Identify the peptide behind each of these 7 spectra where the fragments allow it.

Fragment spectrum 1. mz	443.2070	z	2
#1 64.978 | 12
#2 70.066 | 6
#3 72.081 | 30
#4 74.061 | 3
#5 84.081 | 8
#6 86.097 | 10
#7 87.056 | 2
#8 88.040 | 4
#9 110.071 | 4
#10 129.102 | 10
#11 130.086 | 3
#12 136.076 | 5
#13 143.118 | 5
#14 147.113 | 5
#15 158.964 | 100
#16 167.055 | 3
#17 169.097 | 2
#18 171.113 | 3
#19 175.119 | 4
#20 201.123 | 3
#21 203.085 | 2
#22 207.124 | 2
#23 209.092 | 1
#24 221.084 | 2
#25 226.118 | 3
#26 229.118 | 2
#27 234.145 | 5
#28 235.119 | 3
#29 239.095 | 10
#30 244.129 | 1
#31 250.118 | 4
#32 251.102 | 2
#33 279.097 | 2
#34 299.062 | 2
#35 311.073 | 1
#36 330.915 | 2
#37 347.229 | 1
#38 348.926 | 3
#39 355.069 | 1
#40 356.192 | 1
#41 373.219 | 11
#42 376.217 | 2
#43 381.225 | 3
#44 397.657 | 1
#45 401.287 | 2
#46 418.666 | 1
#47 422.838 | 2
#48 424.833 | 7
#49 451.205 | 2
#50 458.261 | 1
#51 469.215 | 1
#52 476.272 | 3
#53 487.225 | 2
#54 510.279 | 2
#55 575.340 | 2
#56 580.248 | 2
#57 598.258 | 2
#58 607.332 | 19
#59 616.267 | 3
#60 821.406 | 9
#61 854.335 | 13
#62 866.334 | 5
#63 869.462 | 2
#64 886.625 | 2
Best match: M[Oxidation]M[Dioxidation]VEISK 75%
Observed mass: 884.399 Da
Fragment matches: [(147.113, "y1"), (234.145, "y2"), (347.229, "y3"), (476.272, "y4"), (575.340, "y5"), (311.073, "b2"), (129.102, "y1-H2O"), (130.086, "y1-NH3"), (458.261, "y4-H2O"), (72.081, "Imm-V"), (84.081, "Imm-K-NH3"), (86.097, "Imm-L/I")]

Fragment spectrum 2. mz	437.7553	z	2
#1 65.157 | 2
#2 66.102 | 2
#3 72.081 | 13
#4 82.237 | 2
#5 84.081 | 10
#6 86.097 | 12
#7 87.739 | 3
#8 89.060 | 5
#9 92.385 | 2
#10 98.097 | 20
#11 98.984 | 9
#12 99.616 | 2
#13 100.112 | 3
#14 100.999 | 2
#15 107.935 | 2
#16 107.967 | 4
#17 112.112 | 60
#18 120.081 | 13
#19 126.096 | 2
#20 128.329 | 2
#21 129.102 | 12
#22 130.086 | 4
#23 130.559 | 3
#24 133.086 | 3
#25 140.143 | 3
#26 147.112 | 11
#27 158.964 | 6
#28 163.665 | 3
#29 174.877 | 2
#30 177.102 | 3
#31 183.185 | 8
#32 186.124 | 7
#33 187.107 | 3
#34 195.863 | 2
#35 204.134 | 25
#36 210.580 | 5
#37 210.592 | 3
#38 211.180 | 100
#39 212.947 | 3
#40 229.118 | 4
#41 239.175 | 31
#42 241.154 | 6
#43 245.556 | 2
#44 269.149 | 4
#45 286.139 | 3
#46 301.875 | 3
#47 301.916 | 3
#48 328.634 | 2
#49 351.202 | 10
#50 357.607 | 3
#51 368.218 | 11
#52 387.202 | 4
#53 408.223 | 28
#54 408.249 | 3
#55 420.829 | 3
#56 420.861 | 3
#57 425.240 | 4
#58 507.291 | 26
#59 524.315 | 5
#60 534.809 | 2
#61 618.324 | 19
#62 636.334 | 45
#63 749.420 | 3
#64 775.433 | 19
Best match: [Delta:H(2)C(2)]-VLEVGFGK 75%
Observed mass: 873.496 Da
Fragment matches: [(147.112, "y1"), (204.134, "y2"), (351.202, "y3"), (408.223, "y4"), (507.291, "y5"), (636.334, "y6"), (749.420, "y7"), (239.175, "b2"), (368.218, "b3"), (129.102, "y1-H2O"), (130.086, "y1-NH3"), (186.124, "y2-H2O"), (187.107, "y2-NH3"), (618.324, "y6-H2O"), (98.097, "a1"), (211.180, "a2"), (229.118, "int. EV"), (286.139, "int. EVG"), (72.081, "Imm-V"), (84.081, "Imm-K-NH3"), (86.097, "Imm-L/I"), (120.081, "Imm-F")]

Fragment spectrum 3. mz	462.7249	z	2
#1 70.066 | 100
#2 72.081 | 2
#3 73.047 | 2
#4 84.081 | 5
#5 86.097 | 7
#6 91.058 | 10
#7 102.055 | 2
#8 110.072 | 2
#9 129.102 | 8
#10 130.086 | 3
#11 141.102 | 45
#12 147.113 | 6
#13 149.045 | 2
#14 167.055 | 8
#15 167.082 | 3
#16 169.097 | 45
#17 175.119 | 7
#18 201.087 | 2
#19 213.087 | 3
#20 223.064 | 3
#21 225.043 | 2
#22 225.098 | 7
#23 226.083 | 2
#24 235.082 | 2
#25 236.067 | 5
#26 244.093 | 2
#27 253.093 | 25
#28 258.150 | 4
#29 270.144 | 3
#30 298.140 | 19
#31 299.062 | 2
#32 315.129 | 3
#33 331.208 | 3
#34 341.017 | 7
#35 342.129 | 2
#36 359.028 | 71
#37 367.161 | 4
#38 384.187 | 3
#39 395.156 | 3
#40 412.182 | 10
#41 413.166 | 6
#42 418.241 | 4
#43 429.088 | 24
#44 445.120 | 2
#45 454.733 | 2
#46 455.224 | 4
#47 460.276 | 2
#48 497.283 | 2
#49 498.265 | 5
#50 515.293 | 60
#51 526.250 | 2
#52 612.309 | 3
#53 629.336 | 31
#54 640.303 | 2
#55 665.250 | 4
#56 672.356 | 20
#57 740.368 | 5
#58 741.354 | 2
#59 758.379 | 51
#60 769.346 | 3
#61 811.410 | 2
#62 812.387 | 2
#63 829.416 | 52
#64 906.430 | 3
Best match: DHPDEALK 45%
Observed mass: 923.435 Da
Fragment matches: [(147.113, "y1"), (460.276, "y4"), (672.356, "y6"), (253.093, "b2"), (665.250, "b6"), (129.102, "y1-H2O"), (130.086, "y1-NH3"), (235.082, "b2-H2O"), (225.098, "a2"), (342.129, "int. PDE"), (413.166, "int. PDEA"), (526.250, "int. PDEAL"), (70.066, "Imm-P"), (84.081, "Imm-K-NH3"), (86.097, "Imm-L/I"), (102.055, "Imm-E"), (110.072, "Imm-H")]

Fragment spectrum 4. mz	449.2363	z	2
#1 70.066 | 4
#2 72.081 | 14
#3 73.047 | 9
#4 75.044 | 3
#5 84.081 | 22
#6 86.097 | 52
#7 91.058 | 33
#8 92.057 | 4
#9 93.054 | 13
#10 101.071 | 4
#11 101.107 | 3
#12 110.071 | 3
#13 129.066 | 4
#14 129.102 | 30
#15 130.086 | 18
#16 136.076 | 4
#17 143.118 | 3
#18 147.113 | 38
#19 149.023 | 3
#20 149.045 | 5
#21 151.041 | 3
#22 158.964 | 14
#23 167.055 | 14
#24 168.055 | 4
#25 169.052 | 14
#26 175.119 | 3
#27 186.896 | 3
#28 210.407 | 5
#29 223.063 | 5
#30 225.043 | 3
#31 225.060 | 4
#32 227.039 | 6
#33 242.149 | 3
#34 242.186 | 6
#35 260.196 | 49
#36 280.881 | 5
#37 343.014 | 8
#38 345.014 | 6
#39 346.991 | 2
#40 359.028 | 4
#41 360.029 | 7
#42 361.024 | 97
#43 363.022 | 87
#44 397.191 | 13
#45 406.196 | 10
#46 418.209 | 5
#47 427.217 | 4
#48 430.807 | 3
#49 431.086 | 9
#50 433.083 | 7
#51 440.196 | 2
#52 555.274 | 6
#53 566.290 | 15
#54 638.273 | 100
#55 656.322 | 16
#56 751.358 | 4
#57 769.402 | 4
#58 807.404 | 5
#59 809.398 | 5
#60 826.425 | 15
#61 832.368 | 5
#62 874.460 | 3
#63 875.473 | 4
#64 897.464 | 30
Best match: AGLTGTDLK plus a sodium ion in place of a proton (+21.982 Da), site not determined 90%
Organism: Nitrososphaera viennensis
Observed mass: 896.458 Da
Fragment matches: [(147.113, "y1"), (260.196, "y2"), (555.274, "y5"), (656.322, "y6"), (769.402, "y7"), (826.425, "y8"), (129.066, "b2"), (242.149, "b3"), (638.273, "b7"), (751.358, "b8"), (129.102, "y1-H2O"), (130.086, "y1-NH3"), (242.186, "y2-H2O"), (809.398, "y8-NH3"), (101.071, "a2"), (897.464, "p"), (84.081, "Imm-K-NH3"), (86.097, "Imm-L/I"), (101.107, "Imm-K")]

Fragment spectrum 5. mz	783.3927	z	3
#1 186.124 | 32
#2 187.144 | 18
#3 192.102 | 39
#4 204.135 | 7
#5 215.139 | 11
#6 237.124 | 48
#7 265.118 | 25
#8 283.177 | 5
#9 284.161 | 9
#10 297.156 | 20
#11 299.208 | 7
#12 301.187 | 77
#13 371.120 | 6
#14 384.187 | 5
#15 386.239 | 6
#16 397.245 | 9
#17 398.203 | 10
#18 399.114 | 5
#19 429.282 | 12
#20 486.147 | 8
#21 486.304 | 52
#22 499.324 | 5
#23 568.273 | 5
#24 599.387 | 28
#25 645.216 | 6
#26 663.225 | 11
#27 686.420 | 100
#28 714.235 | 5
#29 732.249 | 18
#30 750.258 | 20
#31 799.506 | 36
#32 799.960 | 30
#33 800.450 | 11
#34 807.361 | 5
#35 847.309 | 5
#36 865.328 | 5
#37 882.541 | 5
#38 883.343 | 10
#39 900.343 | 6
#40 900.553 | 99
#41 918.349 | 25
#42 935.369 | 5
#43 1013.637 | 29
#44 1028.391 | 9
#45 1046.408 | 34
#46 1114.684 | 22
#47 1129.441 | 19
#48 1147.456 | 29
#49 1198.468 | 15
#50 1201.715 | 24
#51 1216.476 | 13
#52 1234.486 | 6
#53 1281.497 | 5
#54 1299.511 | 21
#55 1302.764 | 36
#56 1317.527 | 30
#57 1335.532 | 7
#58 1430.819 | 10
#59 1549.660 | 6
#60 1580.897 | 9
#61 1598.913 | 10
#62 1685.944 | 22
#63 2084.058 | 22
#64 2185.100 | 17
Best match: YTDN[Ammonia-loss]GESPAQTSTITISIGKPGK 70%
Observed mass: 2347.156 Da
Fragment matches: [(204.135, "y2"), (301.187, "y3"), (429.282, "y4"), (486.304, "y5"), (599.387, "y6"), (686.420, "y7"), (799.506, "y8"), (900.553, "y9"), (1013.637, "y10"), (1114.684, "y11"), (1201.715, "y12"), (1302.764, "y13"), (1430.819, "y14"), (1598.913, "y16"), (799.960, "y16²⁺"), (1685.944, "y17"), (2084.058, "y21"), (2185.100, "y22"), (265.118, "b2"), (663.225, "b6"), (750.258, "b7"), (847.309, "b8"), (918.349, "b9"), (1046.408, "b10"), (1147.456, "b11"), (1234.486, "b12"), (1335.532, "b13"), (1549.660, "b15"), (186.124, "y2-H2O"), (283.177, "y3-H2O"), (284.161, "y3-NH3"), (882.541, "y9-H2O"), (1580.897, "y16-H2O"), (645.216, "b6-H2O"), (732.249, "b7-H2O"), (900.343, "b9-H2O"), (1028.391, "b10-H2O"), (1129.441, "b11-H2O"), (1216.476, "b12-H2O"), (1317.527, "b13-H2O"), (237.124, "a2"), (187.144, "int. TI-CO"), (215.139, "int. TI"), (297.156, "int. PAQ"), (299.208, "int. IGK"), (371.120, "int. TDN[Ammonia-loss]G"), (384.187, "int. SPAQ"), (386.239, "int. SIGK"), (398.203, "int. PAQT"), (399.114, "int. DN[Ammonia-loss]GE")]

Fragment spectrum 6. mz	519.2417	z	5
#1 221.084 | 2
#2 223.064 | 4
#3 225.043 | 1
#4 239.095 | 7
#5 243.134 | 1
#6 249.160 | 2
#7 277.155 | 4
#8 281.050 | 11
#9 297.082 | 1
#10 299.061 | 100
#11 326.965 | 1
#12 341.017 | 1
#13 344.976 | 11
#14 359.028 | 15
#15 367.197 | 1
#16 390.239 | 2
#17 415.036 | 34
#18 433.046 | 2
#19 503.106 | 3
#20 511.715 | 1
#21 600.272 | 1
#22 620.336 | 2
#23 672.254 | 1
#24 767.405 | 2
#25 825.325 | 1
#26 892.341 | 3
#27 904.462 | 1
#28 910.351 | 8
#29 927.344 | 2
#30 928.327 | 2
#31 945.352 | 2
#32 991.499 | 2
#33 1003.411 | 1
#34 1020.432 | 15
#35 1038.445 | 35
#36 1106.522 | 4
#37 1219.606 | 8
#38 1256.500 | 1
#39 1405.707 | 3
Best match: QN[Deamidated]GDNKGDDIESVLDSHFGSSNKK 70% / QNGDN[Deamidated]KGDDIESVLDSHFGSSNKK 15%
Organism: Nitrososphaera viennensis
Observed mass: 2591.172 Da
Fragment matches under the best match: [(620.336, "y6"), (767.405, "y7"), (904.462, "y8"), (991.499, "y9"), (1106.522, "y10"), (1219.606, "y11"), (1405.707, "y13"), (945.352, "b9"), (927.344, "b9-H2O"), (928.327, "b9-NH3"), (1256.500, "b12-H2O")]

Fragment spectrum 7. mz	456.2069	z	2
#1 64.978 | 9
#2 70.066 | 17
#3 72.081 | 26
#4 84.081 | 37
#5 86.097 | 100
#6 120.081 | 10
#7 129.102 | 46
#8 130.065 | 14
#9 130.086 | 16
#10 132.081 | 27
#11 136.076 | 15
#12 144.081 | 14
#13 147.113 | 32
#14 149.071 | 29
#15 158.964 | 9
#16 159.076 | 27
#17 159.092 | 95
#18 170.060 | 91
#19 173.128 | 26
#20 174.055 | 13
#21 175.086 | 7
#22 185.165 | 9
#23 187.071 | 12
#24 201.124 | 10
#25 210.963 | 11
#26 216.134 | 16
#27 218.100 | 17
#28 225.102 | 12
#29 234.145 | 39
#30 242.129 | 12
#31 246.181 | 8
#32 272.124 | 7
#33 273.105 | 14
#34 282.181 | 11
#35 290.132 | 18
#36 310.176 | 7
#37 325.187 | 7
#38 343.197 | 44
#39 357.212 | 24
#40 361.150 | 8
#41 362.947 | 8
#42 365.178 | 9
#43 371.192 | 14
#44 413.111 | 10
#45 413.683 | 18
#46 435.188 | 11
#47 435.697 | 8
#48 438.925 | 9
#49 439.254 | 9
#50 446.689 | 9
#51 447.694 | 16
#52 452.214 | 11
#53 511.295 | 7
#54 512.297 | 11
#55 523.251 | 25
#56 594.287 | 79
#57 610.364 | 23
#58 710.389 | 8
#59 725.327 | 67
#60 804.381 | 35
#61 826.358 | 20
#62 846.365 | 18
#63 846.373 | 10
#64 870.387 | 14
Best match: WMAAW[Dioxidation]SK 90%
Mass error: -1.6 ppm
Organism: Nitrososphaera viennensis
Observed mass: 910.399 Da
Fragment matches: [(147.113, "y1"), (234.145, "y2"), (452.214, "y3"), (523.251, "y4"), (594.287, "y5"), (725.327, "y6"), (129.102, "y1-H2O"), (130.086, "y1-NH3"), (216.134, "y2-H2O"), (435.188, "y3-NH3"), (290.132, "a2"), (447.694, "p-NH3²⁺"), (361.150, "int. AAW[Dioxidation]"), (84.081, "Imm-K-NH3"), (159.092, "Imm-W")]

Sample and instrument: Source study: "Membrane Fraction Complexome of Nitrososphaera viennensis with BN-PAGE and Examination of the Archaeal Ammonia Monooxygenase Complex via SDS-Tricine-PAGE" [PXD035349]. The analysed material came from Nitrososphaera viennensis EN76. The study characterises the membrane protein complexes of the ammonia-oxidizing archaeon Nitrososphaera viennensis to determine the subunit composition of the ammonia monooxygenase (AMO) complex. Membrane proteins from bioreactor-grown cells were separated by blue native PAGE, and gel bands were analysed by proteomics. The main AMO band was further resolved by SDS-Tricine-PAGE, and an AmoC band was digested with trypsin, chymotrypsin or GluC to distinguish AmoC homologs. Digestion was done with trypsin. Note that the instrument was Q Exactive HF. Fragment m/z values are singly charged equivalents where a charge could be assigned, and as recorded otherwise.